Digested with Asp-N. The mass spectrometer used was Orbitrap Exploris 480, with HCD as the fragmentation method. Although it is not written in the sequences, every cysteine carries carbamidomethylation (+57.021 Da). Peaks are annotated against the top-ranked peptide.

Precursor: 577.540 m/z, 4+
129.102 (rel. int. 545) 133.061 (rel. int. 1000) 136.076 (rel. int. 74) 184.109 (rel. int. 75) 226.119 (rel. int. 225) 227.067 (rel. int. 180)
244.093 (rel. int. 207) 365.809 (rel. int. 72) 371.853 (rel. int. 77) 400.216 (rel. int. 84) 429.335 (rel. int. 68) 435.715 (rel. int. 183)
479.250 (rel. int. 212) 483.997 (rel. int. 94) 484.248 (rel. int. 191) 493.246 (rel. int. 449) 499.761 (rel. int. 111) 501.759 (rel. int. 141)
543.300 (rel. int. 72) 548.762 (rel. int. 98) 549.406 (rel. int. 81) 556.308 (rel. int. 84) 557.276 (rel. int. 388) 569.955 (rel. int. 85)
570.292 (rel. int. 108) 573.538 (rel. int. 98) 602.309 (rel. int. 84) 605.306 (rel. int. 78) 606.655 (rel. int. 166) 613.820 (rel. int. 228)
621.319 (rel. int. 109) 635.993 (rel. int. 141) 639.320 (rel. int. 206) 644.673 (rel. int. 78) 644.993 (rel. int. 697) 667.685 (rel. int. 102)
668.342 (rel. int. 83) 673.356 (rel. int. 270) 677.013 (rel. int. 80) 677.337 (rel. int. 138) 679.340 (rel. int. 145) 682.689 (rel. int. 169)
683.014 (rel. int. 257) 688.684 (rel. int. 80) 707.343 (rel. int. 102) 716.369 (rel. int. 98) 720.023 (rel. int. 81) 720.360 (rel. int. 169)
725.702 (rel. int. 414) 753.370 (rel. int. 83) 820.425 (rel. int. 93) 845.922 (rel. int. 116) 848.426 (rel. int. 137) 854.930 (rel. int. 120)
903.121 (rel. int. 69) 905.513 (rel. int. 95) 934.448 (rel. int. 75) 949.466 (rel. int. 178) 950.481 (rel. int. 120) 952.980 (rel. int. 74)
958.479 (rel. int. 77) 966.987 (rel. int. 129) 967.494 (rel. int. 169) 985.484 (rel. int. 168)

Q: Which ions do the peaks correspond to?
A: 133.061 y1 +N; 950.481 y8; 688.684 y17^3; 848.426 b7; 985.484 b8 +H; 493.246 b8^2; 557.276 b9^2 +Q; 371.853 b9^3; 613.820 b10^2 +L; 679.340 b11^2 +M; 569.955 b14^3 +GHR; 602.309 b15^3 +P; 966.987 b16^2 +Q; 644.993 b16^3; 682.689 b17^3 +L; 725.702 b18^3 +E; 244.093 y2-18; 226.119 b2-18; 668.342 b6-17; 548.762 b9-17^2; 605.306 b10-17^2; 845.922 b14-17^2; 958.479 b16-17^2; 136.076 imm(Y); 570.292 b14^3 isotope; 967.494 b16^2 isotope

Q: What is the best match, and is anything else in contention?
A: DKADRVYHQLMGHRPQLEN (prob. 0.98)

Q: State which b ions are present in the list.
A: b7, b8, b9, b10, b11, b14, b15, b16, b17 and b18.

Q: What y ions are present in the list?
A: y1, y8 and y17.